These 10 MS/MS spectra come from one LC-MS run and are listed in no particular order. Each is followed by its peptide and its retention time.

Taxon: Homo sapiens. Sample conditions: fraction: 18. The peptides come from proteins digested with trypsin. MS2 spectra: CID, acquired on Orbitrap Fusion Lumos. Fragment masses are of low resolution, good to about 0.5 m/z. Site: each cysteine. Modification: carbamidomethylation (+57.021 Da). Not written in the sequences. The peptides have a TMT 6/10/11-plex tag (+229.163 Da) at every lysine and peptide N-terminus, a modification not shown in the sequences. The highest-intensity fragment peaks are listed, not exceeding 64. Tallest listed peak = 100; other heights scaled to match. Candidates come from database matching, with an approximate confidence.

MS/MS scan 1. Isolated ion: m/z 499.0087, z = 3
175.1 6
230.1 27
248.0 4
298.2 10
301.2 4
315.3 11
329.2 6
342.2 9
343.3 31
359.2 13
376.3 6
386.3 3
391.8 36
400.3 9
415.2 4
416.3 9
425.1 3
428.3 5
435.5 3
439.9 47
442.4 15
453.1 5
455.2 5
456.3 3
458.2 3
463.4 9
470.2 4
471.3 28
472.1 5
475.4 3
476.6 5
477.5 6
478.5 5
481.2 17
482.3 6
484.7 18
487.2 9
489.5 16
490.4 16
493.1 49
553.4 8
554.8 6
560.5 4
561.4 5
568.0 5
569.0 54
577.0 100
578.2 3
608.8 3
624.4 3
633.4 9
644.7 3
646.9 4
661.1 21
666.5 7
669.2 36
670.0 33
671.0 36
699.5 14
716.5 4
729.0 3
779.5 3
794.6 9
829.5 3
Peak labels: 175.1 is y1+ | 315.3 is a1+ or y6+++ | 342.2 is y3-NH3+ | 343.3 is b1+ | 359.2 is y3+ | 415.2 is y5++ | 493.1 is p-H2O+++ | 553.4 is b3+ | 569.0 is b6++ | 577.0 is y8++ | 661.1 is b8++ | 666.5 is b4+ | 699.5 is y4-NH3+ | 716.5 is y4+ | 779.5 is b5+ | 829.5 is y5+
First choice: LPILIKPSR
Reliability: confident, 99%
Recorded at 93.0 min

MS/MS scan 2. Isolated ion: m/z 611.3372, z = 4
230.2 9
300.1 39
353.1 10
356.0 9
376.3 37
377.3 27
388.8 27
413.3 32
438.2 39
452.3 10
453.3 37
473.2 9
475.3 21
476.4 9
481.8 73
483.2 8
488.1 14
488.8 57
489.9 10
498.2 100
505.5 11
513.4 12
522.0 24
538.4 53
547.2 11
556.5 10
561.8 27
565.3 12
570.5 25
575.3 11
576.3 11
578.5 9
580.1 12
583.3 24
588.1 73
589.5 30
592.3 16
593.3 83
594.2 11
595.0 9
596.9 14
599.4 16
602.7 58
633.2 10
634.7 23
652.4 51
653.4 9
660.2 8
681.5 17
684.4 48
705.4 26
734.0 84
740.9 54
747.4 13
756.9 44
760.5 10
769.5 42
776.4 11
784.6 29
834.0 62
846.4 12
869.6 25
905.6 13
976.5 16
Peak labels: 481.8 is y6++ | 538.4 is y7++ | 556.5 is y12+++ | 570.5 is b8++ | 575.3 is b3-NH3+ | 588.1 is y8++ | 592.3 is b3+ | 652.4 is y9++ | 684.4 is b10++ | 705.4 is b4+ | 734.0 is y10++ | 740.9 is b11++ | 760.5 is y4+ | 769.5 is y11++ | 776.4 is b5+ | 784.6 is b12++ | 834.0 is y12++ | 869.6 is y13++ | 905.6 is b6+ | 976.5 is b7+
First choice: FSQLAEAYEVLSDEVKR
Reliability: confident, 99%
Recorded at 143.3 min

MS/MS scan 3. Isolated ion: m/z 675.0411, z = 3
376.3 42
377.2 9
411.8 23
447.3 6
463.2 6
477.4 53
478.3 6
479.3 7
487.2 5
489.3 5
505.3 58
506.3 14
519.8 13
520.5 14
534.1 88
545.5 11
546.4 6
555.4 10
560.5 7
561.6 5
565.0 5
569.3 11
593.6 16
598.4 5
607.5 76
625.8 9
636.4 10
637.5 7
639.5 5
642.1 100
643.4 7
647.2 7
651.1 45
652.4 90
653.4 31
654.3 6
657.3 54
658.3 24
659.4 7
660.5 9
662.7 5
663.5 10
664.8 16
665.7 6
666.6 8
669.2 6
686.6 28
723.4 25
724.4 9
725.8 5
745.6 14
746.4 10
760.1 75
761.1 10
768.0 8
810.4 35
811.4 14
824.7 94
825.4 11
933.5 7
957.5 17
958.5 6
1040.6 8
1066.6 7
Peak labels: 376.3 is y1+ | 377.2 is y1+ M+1 | 411.8 is b5++ | 477.4 is b6++ | 479.3 is y6++ | 487.2 is y2-H2O+ | 505.3 is y2+ | 506.3 is y2+ M+1 | 534.1 is b7++ | 598.4 is b8-H2O++ | 607.5 is b8++ | 642.1 is b9-H2O++ | 651.1 is b9++ | 652.4 is y3+ | 653.4 is y3+ M+1 | 686.6 is b10++ | 723.4 is y4+ | 724.4 is y4+ M+1 | 760.1 is b11++ | 810.4 is y5+ | 811.4 is y5+ M+1 | 824.7 is b12++ | 957.5 is y6+ | 958.5 is y6+ M+1 | 1066.6 is b7+
First choice: QHVLDMLFSAFEK
Reliability: confident, 99%
Recorded at 149.6 min

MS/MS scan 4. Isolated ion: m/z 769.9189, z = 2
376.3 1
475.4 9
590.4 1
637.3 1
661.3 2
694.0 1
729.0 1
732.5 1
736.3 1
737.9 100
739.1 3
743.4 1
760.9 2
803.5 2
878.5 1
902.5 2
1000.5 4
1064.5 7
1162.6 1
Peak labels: 376.3 is y1+ | 475.4 is y2+ | 590.4 is y3+ | 637.3 is b3+ | 736.3 is b4+ | 760.9 is p-H2O++ | 803.5 is y6+ | 878.5 is b6+ | 1064.5 is b8+
First choice: M(ox)MEVAAADVK
Reliability: fairly confident, 95%
Next best: MM(ox)EVAAADVK (doubtful, 5%)
The fragments leave the site open.
Recorded at 60.7 min

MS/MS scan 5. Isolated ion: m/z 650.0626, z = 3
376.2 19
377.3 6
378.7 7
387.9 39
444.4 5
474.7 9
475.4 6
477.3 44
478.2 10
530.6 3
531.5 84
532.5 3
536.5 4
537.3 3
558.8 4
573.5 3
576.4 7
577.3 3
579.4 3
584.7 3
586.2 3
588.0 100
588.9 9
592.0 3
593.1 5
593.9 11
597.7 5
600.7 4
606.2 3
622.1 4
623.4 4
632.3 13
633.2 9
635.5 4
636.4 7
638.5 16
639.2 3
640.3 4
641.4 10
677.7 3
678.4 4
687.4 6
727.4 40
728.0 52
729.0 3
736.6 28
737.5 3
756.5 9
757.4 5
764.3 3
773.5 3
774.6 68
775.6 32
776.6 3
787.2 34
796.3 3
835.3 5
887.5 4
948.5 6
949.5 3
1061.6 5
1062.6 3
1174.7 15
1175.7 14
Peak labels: 376.2 is y1+ | 387.9 is y5++ | 444.4 is y6++ | 474.7 is b6++ | 477.3 is y2+ | 478.2 is y2+ M+1 | 531.5 is b7++ | 576.4 is y3+ | 577.3 is y3+ M+1 | 588.0 is b8++ | 593.1 is y9++ | 623.4 is a3+ | 636.4 is b9++ | 727.4 is b11-H2O++ | 736.6 is b11++ | 756.5 is y5-H2O+ | 764.3 is b4+ | 774.6 is y5+ | 775.6 is y5+ M+1 | 787.2 is b12++ | 887.5 is y6+ | 948.5 is b6+ | 949.5 is b6+ M+1 | 1061.6 is b7+ | 1062.6 is b7+ M+1 | 1174.7 is b8+ | 1175.7 is b8+ M+1
First choice: FCNLALLLPTVTK
Reliability: confident, 99%
Recorded at 150.1 min

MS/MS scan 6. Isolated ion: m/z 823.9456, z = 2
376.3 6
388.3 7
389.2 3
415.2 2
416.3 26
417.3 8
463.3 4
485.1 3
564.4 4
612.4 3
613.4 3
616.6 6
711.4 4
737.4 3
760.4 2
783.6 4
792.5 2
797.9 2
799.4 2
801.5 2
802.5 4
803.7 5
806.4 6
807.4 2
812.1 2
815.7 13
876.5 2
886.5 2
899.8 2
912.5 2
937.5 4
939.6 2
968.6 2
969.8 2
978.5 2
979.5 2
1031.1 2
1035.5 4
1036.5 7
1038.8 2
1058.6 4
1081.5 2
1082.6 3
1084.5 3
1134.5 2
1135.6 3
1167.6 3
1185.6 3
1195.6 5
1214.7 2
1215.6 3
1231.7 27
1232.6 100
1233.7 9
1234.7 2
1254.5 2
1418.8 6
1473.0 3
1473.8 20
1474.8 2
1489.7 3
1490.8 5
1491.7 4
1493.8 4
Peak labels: 388.3 is a1+ | 416.3 is b1+ | 417.3 is b1+ M+1 | 612.4 is b3+ | 783.6 is b5+ | 968.6 is b7+ | 1035.5 is y9+ | 1081.5 is b8+ | 1214.7 is y11-NH3+ | 1231.7 is y11+ | 1473.0 is b11+
First choice: WPVGNQGLLYDR
Reliability: confident, 99%
Recorded at 96.9 min

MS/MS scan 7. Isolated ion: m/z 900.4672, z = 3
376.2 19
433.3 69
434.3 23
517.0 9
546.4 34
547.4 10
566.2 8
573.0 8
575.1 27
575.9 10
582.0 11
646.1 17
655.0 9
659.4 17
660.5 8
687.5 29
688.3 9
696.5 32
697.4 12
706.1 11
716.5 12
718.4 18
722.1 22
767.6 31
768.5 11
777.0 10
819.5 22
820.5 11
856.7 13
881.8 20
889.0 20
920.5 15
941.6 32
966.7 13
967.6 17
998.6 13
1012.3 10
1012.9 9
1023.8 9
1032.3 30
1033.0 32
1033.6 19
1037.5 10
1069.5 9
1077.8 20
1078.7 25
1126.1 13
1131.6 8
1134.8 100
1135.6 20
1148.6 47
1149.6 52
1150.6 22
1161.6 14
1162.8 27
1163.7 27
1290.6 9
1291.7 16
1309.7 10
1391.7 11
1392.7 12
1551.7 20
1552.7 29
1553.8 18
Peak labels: 376.2 is y1+ | 433.3 is y2+ | 434.3 is y2+ M+1 | 546.4 is y3+ | 547.4 is y3+ M+1 | 646.1 is b9++ or y9-H2O++ | 655.0 is y9++ | 659.4 is y4+ | 660.5 is y4+ M+1 | 687.5 is b10-H2O++ | 696.5 is b10++ | 718.4 is b4+ | 767.6 is b11-H2O++ | 819.5 is y5+ | 820.5 is y5+ M+1 | 920.5 is y6+ | 1033.6 is y7-H2O+ | 1077.8 is b16++ | 1131.6 is y8-NH3+ | 1148.6 is y8+ | 1161.6 is b8+ | 1290.6 is b9+ or y9-H2O+ | 1391.7 is b10+ | 1392.7 is y10-NH3+ | 1551.7 is b11+
First choice: EVFLSNLEETCPMTCILGK
Reliability: confident, 99%
Recorded at 144.5 min

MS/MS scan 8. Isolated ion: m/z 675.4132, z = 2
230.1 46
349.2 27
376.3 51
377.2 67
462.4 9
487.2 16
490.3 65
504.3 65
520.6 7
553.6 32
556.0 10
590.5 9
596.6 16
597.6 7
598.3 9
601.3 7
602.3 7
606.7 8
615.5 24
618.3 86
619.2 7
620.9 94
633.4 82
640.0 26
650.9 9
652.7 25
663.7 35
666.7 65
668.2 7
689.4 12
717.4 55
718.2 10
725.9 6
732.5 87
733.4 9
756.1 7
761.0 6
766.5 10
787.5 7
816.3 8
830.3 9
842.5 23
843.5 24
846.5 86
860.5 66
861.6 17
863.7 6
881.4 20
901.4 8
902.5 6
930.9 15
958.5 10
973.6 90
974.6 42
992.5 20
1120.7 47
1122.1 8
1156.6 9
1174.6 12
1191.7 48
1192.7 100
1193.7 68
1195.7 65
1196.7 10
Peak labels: 349.2 is a1+ | 376.3 is y1+ | 377.2 is b1+ | 462.4 is a2+ | 490.3 is b2+ | 504.3 is y2+ | 590.5 is a3+ | 601.3 is b3-NH3+ | 615.5 is y3-H2O+ | 618.3 is b3+ | 619.2 is b3+ M+1 | 633.4 is y3+ | 666.7 is p-H2O++ | 689.4 is a4+ | 717.4 is b4+ | 718.2 is b4+ M+1 | 732.5 is y4+ | 733.4 is y4+ M+1 | 842.5 is y5-H2O+ | 843.5 is y5-NH3+ | 846.5 is b5+ | 860.5 is y5+ | 861.6 is y5+ M+1 | 973.6 is y6+
First choice: FLQVEQK
Reliability: confident, 99%
Recorded at 75.1 min

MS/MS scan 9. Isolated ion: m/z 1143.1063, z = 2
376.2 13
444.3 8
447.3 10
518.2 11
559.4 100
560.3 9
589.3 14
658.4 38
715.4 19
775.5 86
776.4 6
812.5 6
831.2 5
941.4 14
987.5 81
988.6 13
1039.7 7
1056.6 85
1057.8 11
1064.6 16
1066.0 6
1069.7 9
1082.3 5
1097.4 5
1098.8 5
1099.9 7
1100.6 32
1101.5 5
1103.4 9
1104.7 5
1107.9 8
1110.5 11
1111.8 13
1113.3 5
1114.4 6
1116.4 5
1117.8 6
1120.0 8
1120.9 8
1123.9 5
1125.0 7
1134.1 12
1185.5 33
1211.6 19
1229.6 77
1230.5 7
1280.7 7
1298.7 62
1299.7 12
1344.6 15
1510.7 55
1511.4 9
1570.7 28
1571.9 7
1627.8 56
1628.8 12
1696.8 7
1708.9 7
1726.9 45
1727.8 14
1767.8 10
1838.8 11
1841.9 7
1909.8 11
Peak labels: 376.2 is y1+ | 444.3 is b2+ | 447.3 is y2+ | 518.2 is y3+ | 559.4 is b3+ | 560.3 is b3+ M+1 | 589.3 is y4+ | 658.4 is b4+ | 715.4 is b5+ | 775.5 is y5+ | 776.4 is y5+ M+1 | 812.5 is b6+ | 941.4 is b7+ | 987.5 is y7+ | 988.6 is y7+ M+1 | 1056.6 is b8+ | 1057.8 is b8+ M+1 | 1100.6 is y8+ | 1101.5 is y8+ M+1 | 1134.1 is p-H2O++ | 1185.5 is b9+ | 1211.6 is y9-H2O+ | 1229.6 is y9+ | 1230.5 is y9+ M+1 | 1280.7 is b10-H2O+ | 1298.7 is b10+ | 1299.7 is b10+ M+1 | 1344.6 is y10+ | 1510.7 is b12+ | 1570.7 is y12+ | 1571.9 is y12+ M+1 | 1627.8 is y13+ | 1628.8 is y13+ M+1 | 1696.8 is b13+ | 1708.9 is y14-H2O+ | 1726.9 is y14+ | 1727.8 is y14+ M+1 | 1767.8 is b14+ | 1838.8 is b15+ | 1841.9 is y15+ | 1909.8 is b16+
First choice: TLDVGPEDELPDWAAAK
Reliability: confident, 99%
Recorded at 114.9 min

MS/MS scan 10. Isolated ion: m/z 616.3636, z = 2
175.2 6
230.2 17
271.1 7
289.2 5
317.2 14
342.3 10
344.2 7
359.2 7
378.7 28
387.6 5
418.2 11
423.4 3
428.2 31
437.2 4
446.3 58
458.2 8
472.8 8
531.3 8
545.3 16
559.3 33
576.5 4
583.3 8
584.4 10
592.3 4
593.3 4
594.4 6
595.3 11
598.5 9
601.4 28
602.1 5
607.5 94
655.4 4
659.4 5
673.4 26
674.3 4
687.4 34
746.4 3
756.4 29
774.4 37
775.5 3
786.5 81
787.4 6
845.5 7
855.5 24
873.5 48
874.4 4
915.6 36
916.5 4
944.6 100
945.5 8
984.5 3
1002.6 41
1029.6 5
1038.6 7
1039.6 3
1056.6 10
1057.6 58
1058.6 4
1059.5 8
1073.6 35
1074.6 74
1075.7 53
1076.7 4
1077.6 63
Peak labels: 175.2 is y1+ | 271.1 is y2-NH3+ | 289.2 is a1+ | 317.2 is b1+ | 342.3 is y3-NH3+ | 359.2 is y3+ | 418.2 is a2+ | 428.2 is b2-H2O+ | 446.3 is b2+ | 531.3 is a3+ | 545.3 is y5+ | 559.3 is b3+ | 607.5 is p-H2O++ | 655.4 is y6-H2O+ | 659.4 is a4+ | 673.4 is y6+ | 674.3 is y6+ M+1 | 687.4 is b4+ | 746.4 is a5+ | 756.4 is b5-H2O+ | 774.4 is b5+ | 775.5 is b5+ M+1 | 786.5 is y7+ | 787.4 is y7+ M+1 | 845.5 is a6+ | 855.5 is b6-H2O+ | 873.5 is b6+ | 874.4 is b6+ M+1 | 915.6 is y8+ | 916.5 is y8+ M+1 | 944.6 is b7+ | 945.5 is b7+ M+1 | 1029.6 is a8+ | 1057.6 is b8+ | 1058.6 is b8+ M+1
First choice: SEIQSVALR
Reliability: confident, 99%
Recorded at 52.3 min